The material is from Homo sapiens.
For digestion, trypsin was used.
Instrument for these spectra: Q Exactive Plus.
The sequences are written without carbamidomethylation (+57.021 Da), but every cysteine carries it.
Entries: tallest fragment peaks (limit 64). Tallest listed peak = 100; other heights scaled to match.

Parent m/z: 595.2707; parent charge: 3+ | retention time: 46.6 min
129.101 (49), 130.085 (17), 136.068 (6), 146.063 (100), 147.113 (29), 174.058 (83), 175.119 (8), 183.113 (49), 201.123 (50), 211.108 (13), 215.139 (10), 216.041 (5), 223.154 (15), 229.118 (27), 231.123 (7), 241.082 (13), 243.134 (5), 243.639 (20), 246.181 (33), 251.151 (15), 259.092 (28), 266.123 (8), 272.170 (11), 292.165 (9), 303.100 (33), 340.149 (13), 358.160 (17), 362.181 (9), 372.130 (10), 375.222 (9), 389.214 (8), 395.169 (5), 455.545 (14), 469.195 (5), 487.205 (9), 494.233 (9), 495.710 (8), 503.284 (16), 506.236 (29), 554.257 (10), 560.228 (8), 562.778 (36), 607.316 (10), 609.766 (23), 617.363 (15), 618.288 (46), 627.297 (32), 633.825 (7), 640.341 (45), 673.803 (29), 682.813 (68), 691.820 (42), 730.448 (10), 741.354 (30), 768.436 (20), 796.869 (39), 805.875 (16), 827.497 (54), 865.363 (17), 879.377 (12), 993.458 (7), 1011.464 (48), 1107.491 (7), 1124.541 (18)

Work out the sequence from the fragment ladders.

Neutral mass 1782.790 Da (precursor m/z 595.2707, 3+).

The y ions, taken from the C-terminus, build up from water plus a proton (19.018):
y1 147.113: +128.095 = K
y2 246.181: +99.068 = V
y3 375.222: +129.041 = E
y4 503.284: +128.062 = Q
y5 640.341: +137.057 = H
y6 768.436: +128.095 = K
y7 1011.464: +243.028 = Y(+79.97)
y8 1124.541: +113.077 = L/I
Taking the last y ion from MH+ leaves 659.26 = a gap that this step does not resolve

From the N-terminus, the b series, with one proton (1.007) as its origin:
b1 174.058: +173.051 = M with the terminal +42.01
b2 303.100: +129.042 = E

The complement of y 1124.541 lies 357.16 from b 303.100: a gap that this step does not resolve

Reading, N- to C-terminus: [Acetyl]-ME<gap 357.16>LY[Phospho]KHQEVK (unresolved stretches are given as masses). L is written for L/I.

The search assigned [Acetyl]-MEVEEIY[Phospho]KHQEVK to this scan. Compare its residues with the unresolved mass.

357.16: VEE, 357.154 by calculation
Peptide mass: 1782.790 Da (calculated).

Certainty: 99%
Annotated peaks:
- y1, 147.113
- y2, 246.181
- y3, 375.222
- y4, 503.284
- y5, 640.341
- y6, 768.436
- y7, 1011.464
- y7²⁺, 506.236
- y8, 1124.541
- y8²⁺, 562.778
- y9²⁺, 627.297
- y10²⁺, 691.820
- y11²⁺, 741.354
- y12²⁺, 805.875
- b1, 174.058
- b2, 303.100
- y1-H2O, 129.101
- y1-NH3, 130.085
- y7-H2O, 993.458
- y9-H2O²⁺, 618.288
- y10-H2O²⁺, 682.813
- y12-H2O²⁺, 796.869
- a1, 146.063
- int. EV-CO, 201.123
- int. EV-H2O, 211.108
- int. EI-CO, 215.139
- int. EV, 229.118
- int. EE-H2O, 241.082
- int. EI, 243.134
- int. EE, 259.092
- int. HQ, 266.123
- int. EVE-H2O, 340.149
- int. EVE, 358.160
- int. Y[Phospho]K, 372.130
- int. HQE, 395.169
- int. EVEE, 487.205
- int. HQEV, 494.233
- imm. Y(ph), 216.041
Likely interfering peptide: HLEINPDHPIVETLR, 3+, precursor 594.99. Ions: y1 175.119, b2 251.151, b5 607.316, y5 617.363, y6 730.448, y7 827.497